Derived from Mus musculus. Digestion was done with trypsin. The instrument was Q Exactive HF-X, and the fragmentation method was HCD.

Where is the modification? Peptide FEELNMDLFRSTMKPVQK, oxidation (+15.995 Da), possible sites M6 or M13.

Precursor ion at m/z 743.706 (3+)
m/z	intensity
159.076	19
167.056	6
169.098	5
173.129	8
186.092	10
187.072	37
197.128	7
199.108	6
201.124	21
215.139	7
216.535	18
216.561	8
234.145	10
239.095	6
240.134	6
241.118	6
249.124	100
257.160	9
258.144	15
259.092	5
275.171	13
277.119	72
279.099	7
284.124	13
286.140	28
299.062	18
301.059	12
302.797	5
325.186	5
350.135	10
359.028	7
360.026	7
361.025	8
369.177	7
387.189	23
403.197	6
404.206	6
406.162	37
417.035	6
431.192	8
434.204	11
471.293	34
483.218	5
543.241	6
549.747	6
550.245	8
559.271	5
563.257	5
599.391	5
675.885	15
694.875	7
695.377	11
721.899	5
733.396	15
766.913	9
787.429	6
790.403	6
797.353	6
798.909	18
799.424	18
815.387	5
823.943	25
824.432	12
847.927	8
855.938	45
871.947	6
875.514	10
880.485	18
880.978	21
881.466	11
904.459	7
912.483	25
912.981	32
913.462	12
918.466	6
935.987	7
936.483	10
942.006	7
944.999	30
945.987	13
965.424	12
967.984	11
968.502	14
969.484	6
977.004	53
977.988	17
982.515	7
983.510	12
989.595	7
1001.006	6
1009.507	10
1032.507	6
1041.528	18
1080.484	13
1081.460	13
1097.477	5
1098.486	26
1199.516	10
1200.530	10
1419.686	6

It sits on M13: FEELNMDLFRSTM[Oxidation]KPVQK. What is seen for y11^2 at 675.885 and y12^2 at 733.396 fits M13 and does not fit M6.

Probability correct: 0.99
Ion assignments: 275.171 y2; 471.293 y4; 599.391 y5; 675.885 y11^2; 733.396 y12^2; 798.909 y13^2; 855.938 y14^2; 912.483 y15^2; 977.004 y16^2; 1041.528 y17^2; 277.119 b2; 406.162 b3; 977.988 b16^2; 257.160 y2-18; 258.144 y2-17; 790.403 y13-17^2; 823.943 y14-64^2; 880.485 y15-64^2; 944.999 y16-64^2; 968.502 y16-17^2; 1032.507 y17-18^2; 249.124 a2; 325.186 int(PVQ); 912.981 y15^2 M+1